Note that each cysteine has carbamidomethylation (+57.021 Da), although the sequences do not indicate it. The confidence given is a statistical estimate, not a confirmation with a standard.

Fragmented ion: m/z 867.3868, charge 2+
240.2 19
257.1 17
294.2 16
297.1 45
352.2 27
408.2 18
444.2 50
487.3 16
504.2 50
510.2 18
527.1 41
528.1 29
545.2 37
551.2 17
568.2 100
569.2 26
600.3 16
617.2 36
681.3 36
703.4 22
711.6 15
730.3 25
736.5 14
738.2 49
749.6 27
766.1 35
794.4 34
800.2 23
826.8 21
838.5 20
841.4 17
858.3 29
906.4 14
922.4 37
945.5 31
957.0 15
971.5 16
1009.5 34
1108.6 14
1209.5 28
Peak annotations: 294.2 [y2+ +M[+15.9949]K], 408.2 [y3+ +N], 568.2 [y4+ +C], 681.3 [y5+ +I], 794.4 [y6+ +L], 922.4 [y7+ +Q], 1009.5 [y8+ +S], 257.1 [b2+ +QQ], 551.2 [y4-NH3+], 730.3 [y12-H2O++], 240.2 [b2-NH3+], 297.1 [b3-NH3+], 444.2 [b4-NH3+], 545.2 [b5-NH3+], 858.3 [p-H2O++], 569.2 [y4+ M+1]
Best match: QQGM[+15.9949]TYSQLICNM[+15.9949]K
Match confidence: 0.99
Modified residues: oxidation on M4 and oxidation on M13 | Explained intensity: 48% | Backbone bonds with an ion: 8 of 13 | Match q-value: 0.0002 | Protein: Large ribosomal subunit protein bL20 (rplT, Q114D6) | Residues: 71-84 | Species: Trichodesmium erythraeum | Precursor neutral mass: 1732.759 Da

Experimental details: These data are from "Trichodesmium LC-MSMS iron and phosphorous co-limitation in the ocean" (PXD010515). Organism: Trichodesmium erythraeum IMS101. Conditions of this sample: strain: IMS101. Proteins were cut into peptides with trypsin. The instrument was Orbitrap Fusion. The fragment scans are low resolution (about ±0.5 m/z).